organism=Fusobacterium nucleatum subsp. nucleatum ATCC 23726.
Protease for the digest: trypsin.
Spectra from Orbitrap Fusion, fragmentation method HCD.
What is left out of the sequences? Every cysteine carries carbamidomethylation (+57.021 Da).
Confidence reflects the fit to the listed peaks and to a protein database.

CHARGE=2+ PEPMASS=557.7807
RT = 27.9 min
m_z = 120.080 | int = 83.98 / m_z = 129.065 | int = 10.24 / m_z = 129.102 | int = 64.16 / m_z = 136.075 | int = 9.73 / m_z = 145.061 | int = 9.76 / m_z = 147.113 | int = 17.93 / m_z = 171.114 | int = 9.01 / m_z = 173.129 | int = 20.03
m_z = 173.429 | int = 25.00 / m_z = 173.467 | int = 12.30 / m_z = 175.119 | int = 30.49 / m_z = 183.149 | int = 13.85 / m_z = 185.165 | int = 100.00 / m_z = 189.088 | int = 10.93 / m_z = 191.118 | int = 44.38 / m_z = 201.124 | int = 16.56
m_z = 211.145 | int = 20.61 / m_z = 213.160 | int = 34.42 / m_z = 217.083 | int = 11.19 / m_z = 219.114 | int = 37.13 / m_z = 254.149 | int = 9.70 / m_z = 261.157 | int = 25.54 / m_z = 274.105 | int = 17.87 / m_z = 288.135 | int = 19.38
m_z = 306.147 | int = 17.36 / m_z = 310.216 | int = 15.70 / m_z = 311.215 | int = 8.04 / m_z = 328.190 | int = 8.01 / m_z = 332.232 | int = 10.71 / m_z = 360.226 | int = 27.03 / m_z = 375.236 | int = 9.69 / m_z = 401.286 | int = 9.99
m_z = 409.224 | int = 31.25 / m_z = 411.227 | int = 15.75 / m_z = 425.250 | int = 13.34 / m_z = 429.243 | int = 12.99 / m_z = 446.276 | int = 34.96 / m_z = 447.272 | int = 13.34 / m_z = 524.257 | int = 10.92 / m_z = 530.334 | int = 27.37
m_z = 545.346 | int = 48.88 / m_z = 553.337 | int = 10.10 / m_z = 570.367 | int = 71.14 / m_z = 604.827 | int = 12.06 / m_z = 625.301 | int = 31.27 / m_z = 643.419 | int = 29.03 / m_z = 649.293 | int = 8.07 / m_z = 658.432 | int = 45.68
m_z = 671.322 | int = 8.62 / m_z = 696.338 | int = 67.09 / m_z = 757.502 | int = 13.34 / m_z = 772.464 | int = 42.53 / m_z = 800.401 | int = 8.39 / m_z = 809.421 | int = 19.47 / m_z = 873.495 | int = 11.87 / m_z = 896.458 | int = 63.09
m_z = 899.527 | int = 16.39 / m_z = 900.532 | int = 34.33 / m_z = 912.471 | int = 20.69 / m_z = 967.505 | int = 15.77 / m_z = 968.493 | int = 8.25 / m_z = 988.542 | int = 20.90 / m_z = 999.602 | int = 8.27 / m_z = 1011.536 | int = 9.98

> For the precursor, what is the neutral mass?
It is 1113.547 Da, since (m/z − 1.00728) × 2 gives that value.

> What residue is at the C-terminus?
Arginine [R].

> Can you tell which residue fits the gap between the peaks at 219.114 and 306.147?
Observed difference: 87.033. Matching residue: serine (S). Residue mass: 87.032.

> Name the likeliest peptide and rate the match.
* FASLATDSFR (firm, 99%)

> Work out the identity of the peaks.
imm. F 120.080
y1 175.119
a2 191.118
b2 219.114
b3-H2O 288.135
b3 306.147
y3 409.224
y4 524.257
y5 625.301
y6 696.338
y7 809.421
y8 896.458
y9 967.505
Likely also present: IVDTIPIVNK, 2+, precursor 556.34. Ions: y1 147.113, b2 213.160, y2 261.157, b3 328.190, y3 360.226, y5 570.367, y8 899.527